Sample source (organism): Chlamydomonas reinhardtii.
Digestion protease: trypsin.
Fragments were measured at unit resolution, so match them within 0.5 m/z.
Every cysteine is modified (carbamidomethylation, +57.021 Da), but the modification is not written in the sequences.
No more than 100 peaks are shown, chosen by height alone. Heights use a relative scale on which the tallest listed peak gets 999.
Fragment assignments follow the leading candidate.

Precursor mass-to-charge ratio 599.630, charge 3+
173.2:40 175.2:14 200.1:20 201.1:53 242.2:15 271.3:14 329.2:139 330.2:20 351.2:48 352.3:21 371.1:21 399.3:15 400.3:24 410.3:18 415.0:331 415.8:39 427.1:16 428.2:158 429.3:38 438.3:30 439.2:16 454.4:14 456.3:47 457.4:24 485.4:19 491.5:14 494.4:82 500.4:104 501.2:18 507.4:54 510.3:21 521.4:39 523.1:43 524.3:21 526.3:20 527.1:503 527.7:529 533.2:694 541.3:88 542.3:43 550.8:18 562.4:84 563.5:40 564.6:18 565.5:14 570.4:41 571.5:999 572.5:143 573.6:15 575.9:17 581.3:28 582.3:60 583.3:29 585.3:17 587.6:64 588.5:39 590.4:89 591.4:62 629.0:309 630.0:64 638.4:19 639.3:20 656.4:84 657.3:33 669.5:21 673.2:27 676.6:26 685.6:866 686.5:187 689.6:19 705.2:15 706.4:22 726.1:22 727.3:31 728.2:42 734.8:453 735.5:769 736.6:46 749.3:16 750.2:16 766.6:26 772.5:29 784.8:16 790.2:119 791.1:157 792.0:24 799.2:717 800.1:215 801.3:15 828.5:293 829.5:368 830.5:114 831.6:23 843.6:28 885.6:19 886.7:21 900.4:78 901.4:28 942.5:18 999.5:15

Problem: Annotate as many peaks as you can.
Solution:
173.2,a2+
201.1,b2+
329.2,b3+
428.2,b4+
429.3,b4+ 13C
533.2,y13+++
541.3,b5+
542.3,b5+ 13C
562.4,y9-H2O++
571.5,y9++
629.0,y10++
656.4,b6+
657.3,b6+ 13C
685.6,y11++
734.8,y12++
790.2,y13-H2O++ or y13-NH3++
799.2,y13++

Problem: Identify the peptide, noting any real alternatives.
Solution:
1. SLQVIDPHTHEYMAR (0.99)

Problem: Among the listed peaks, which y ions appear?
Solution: y9, y10, y11, y12 and y13.

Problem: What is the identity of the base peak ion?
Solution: The ion observed at m/z 571.5 is y9++. It represents the last 9 residues (PHTHEYMAR), charge 2+.

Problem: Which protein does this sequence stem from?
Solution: Eukaryotic translation initiation factor 3 subunit C (CHLRE_04g217550v5, A0A2K3DTD5), residues 375 to 389.

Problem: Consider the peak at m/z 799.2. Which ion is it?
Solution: Assignment for m/z 799.2: y13++, i.e. the last 13 residues (QVIDPHTHEYMAR), charge 2+.